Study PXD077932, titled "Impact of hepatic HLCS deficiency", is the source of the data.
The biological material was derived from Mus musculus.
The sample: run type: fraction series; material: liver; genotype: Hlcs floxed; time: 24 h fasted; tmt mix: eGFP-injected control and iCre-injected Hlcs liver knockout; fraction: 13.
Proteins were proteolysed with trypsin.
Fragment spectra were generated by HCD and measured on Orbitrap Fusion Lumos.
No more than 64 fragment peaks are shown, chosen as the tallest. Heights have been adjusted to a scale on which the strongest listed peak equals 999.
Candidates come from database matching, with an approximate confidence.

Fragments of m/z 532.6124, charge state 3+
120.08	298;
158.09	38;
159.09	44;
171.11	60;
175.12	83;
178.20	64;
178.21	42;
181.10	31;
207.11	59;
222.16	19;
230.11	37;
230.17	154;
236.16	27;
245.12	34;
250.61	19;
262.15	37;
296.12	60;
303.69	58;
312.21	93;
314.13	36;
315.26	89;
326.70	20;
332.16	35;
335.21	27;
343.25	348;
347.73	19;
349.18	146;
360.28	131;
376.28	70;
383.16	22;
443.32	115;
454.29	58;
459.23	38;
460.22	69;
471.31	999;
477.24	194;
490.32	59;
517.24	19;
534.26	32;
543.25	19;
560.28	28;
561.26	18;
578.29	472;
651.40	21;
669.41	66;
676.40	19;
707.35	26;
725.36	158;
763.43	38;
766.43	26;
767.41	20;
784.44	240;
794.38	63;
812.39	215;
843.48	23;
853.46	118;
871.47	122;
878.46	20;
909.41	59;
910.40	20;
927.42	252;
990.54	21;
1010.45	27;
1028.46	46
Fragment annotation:
- 120.08: imm(F)
- 158.09: y1-NH3
- 175.12: y1
- 230.11: int. TQ
- 230.17: cleaved tag
- 245.12: y2-NH3
- 262.15: y2
- 296.12: int. PTD-H2O
- 314.13: int. PTD
- 315.26: a1
- 332.16: y3-NH3
- 343.25: b1
- 349.18: y3
- 443.32: a2
- 454.29: b2-NH3
- 459.23: y4-H2O
- 460.22: y4-NH3
- 471.31: b2
- 477.24: y4
- 560.28: y5-H2O
- 561.26: y5-NH3
- 578.29: y5
- 651.40: b4-H2O
- 669.41: b4
- 707.35: y6-H2O
- 725.36: y6
- 766.43: b5-H2O
- 767.41: b5-NH3
- 784.44: b5
- 794.38: y7-H2O
- 812.39: y7
- 843.48: a6
- 853.46: b6-H2O
- 871.47: b6
- 909.41: y8-H2O
- 910.40: y8-NH3
- 927.42: y8
- 1010.45: y9-H2O
- 1028.46: y9
Best candidate: [TMT6plex]-LQPTDSFTQSSR (confident, 99%)
Modified residues: a TMT 6/10/11-plex tag on the N-terminus
Molecular formula: C65[13C]4H111N18[15N]O24
Theoretical neutral mass: 1594.8154 Da
Intensity explained: 83%
Cleavages seen: 11 of 11
Source protein: Phenazine biosynthesis-like domain-containing protein 1 (Pbld1, Q9DCG6)
Taxon: Mus musculus
Neutral mass: 1594.815 Da